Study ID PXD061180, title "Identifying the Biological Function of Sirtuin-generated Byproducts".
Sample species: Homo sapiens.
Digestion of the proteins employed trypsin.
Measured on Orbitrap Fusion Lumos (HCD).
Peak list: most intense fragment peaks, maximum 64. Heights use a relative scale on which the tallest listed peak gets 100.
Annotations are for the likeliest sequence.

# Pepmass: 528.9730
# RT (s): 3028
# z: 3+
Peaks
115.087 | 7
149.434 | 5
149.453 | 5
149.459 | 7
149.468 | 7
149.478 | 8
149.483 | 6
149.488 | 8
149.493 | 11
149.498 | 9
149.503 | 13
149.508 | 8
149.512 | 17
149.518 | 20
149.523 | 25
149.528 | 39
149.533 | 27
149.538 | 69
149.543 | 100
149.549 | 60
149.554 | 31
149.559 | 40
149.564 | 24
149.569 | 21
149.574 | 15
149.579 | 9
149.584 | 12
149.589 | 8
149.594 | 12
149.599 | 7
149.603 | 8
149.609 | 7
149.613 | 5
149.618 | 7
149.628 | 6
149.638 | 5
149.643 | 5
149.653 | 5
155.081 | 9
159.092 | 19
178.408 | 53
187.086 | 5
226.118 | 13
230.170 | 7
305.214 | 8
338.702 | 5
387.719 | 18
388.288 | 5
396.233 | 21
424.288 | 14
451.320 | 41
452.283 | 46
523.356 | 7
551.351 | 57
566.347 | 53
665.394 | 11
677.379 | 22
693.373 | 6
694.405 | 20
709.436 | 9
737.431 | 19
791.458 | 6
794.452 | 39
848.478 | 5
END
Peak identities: 451.320 -> y1 +K(+304.21), 566.347 -> y2 +D, 694.405 -> y3 +Q, 791.458 -> y4 +P, 396.233 -> y4++, 848.478 -> y5 +G, 452.283 -> b1 +(+304.21)-F, 551.351 -> b2 +V, 737.431 -> b3 +W, 794.452 -> b4 +G, 677.379 -> y3-NH3, 338.702 -> y3-H2O++, 387.719 -> y4-NH3++, 424.288 -> a1, 523.356 -> a2, 709.436 -> a3, 159.092 -> immonium W, 305.214 -> cleaved tag
Best candidate: (+304.21)-FVWGPQDK(+304.21)
Posterior probability: 99%
Calculated mass: 1583.8957 Da; Precursor mass error: +0.9 ppm; Explained intensity: 34%; Cleavages seen: 7 of 7; Protein match: Opioid growth factor receptor (OGFR, Q9NZT2); Residues: 284-291; Taxon: Homo sapiens